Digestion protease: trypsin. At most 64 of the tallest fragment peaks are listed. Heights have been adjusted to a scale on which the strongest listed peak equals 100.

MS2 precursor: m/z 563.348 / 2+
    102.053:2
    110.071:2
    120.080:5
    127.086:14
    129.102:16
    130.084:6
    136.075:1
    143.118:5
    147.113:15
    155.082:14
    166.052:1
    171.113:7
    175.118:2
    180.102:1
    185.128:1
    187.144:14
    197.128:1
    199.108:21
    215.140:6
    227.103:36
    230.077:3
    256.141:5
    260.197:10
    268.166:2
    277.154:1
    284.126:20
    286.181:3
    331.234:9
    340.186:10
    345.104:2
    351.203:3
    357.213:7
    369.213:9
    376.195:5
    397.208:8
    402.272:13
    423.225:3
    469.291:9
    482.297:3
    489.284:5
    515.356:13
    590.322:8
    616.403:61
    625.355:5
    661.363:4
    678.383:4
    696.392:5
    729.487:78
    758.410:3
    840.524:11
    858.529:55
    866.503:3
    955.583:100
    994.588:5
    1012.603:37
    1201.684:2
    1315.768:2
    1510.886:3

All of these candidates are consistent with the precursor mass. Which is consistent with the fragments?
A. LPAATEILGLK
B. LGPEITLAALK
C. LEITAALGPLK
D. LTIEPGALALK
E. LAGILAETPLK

Answer: B, LGPEITLAALK.

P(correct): 0.99
Ions assigned: {"y9": 955.583, "y7": 729.487, "y6": 616.403, "y8": 858.529, "y10": 1012.603, "int. PE": 227.103, "int. PE-CO": 199.108, "int. GPE": 284.126, "y1-H2O": 129.102, "y1": 147.113, "int. IT-CO": 187.144, "int. GP-CO": 127.086, "int. GP": 155.082, "y5": 515.356, "y4": 402.272, "y8-H2O": 840.524, "y2": 260.197, "int. PEI": 340.186, "a4": 369.213, "y3": 331.234, "y9-H2O++": 469.291, "b4": 397.208, "b2": 171.113, "int. TLAA": 357.213, "int. IT": 215.140, "y1-NH3": 130.084, "a2": 143.118, "int. PEITLA": 625.355, "y10-H2O": 994.588, "b9": 866.503, "b3": 268.166, "int. IT-H2O": 197.128, "int. LA": 185.128}